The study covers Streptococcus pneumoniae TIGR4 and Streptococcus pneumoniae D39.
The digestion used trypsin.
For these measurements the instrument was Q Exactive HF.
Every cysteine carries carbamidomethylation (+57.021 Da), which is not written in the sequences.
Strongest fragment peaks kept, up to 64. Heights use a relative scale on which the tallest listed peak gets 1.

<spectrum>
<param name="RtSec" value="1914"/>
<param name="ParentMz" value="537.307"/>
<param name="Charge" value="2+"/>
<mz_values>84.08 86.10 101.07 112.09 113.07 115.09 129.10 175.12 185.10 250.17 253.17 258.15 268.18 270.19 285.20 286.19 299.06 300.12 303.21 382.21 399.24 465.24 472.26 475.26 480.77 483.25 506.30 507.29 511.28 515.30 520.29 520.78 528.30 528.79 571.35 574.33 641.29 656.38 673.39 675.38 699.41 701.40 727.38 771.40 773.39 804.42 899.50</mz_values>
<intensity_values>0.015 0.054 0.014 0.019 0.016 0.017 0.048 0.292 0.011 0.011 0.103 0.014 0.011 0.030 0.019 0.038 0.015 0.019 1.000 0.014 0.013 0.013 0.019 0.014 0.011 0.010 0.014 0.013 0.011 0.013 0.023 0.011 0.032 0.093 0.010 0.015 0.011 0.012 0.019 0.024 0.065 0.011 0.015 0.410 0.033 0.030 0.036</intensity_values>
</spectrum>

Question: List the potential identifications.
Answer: IRETVGDKR (near certain)

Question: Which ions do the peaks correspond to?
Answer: 84.08 is Imm-K-NH3, 86.10 is Imm-L/I, 112.09 is Imm-R-NH3, 175.12 is y1, 253.17 is b2-NH3, 270.19 is b2, 285.20 is y2-H2O, 286.19 is y2-NH3, 303.21 is y2, 382.21 is b3-NH3, 399.24 is b3, 472.26 is y8-NH3++, 475.26 is y4, 480.77 is y8++, 483.25 is b4-NH3, 528.30 is p-H2O++, 528.79 is p-NH3++, 574.33 is y5, 656.38 is b6, 675.38 is y6, 771.40 is b7, 804.42 is y7, 899.50 is b8

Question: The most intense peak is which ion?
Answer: m/z 303.21, ion y2, the last 2 residues (KR), charge 1+.

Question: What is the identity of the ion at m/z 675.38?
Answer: Assignment for m/z 675.38: y6, i.e. the last 6 residues (TVGDKR), charge 1+.

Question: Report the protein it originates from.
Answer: GMP synthase [glutamine-hydrolyzing] (guaA, Q04JQ8, Streptococcus pneumoniae), residues 219 to 227.

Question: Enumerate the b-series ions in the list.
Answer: b2, b3, b6, b7 and b8.